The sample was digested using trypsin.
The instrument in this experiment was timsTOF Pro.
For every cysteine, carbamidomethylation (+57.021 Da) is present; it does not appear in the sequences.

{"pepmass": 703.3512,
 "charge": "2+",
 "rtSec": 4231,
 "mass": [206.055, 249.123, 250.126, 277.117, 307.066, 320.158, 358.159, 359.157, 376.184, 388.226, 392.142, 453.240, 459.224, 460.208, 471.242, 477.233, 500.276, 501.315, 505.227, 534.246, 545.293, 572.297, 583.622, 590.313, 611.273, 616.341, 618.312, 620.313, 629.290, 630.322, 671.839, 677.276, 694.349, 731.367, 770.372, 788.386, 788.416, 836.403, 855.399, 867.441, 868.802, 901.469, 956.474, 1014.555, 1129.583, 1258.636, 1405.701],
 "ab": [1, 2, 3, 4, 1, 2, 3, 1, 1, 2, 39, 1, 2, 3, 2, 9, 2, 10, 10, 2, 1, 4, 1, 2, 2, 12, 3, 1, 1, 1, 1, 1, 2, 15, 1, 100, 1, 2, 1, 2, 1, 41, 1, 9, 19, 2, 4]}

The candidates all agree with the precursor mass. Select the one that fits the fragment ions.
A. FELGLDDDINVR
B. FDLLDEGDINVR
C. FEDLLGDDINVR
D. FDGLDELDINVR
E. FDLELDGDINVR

C, i.e. FEDLLGDDINVR. Matching b and y ions: 7 for A, 7 for B, 13 for C, 6 for D and 10 for E.

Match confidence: secure, 99%
Explained peaks:
249.123 a2
277.117 b2
358.159 EDL internal
388.226 y3
392.142 b3
471.242 EDLL internal
477.233 a4
501.315 y4
505.227 b4
590.313 a5
616.341 y5
618.312 b5
694.349 precursor-H2O^2
731.367 y6
770.372 y7-H2O
788.386 y7
901.469 y8
1014.555 y9
1129.583 y10
1258.636 y11
1405.701 precursor